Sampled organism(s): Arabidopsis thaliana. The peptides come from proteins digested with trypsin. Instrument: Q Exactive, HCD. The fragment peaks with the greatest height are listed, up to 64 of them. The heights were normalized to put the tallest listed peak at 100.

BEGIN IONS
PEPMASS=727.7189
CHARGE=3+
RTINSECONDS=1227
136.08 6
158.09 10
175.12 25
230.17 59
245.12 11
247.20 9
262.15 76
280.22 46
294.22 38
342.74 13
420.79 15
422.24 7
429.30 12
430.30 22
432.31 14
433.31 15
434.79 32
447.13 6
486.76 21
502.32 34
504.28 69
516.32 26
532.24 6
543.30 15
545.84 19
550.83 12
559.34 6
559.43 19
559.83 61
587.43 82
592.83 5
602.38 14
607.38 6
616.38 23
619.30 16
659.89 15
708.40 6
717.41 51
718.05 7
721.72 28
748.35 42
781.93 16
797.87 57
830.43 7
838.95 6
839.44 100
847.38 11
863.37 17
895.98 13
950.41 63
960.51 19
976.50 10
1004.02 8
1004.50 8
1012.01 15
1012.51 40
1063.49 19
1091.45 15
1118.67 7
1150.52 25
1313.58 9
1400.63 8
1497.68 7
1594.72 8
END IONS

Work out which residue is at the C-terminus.
Arginine, symbol R.

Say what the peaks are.
839.44 is b11^2, 587.43 is b1, 262.15 is y2, 504.28 is y4, 950.41 is y8, 559.83 is b6^2, 230.17 is intact tag, 797.87 is y14^2, 717.41 is b9^2, 748.35 is y6, 294.22 is b1^2, 434.79 is b4^2, 721.72 is p-H2O^3, 516.32 is b5^2, 175.12 is y1, 1150.52 is y10, 616.38 is b7^2, 1063.49 is y9, 559.43 is a1, 960.51 is b13^2, 863.37 is y7, 781.93 is b10^2, 619.30 is y5, 659.89 is b8^2, 895.98 is b12^2, 342.74 is b2^2, 550.83 is b6-H2O^2, 245.12 is y2-NH3, 158.09 is y1-NH3, 1313.58 is y11, 1594.72 is y14, 1004.02 is b14^2, 830.43 is b11-H2O^2, 447.13 is int. SDED, 708.40 is b9-H2O^2, 136.08 is immonium Y, 607.38 is b7-H2O^2

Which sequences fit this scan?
{"[TMT6plex]-K[TMT6plex]PPSYSISDEDLESR": "99%"}

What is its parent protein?
GCN5-related N-acetyltransferase 1, chloroplastic (SNAT2, Q9C666), residues 42 to 56.

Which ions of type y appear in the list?
y1, y2, y4, y5, y6, y7, y8, y9, y10, y11 and y14.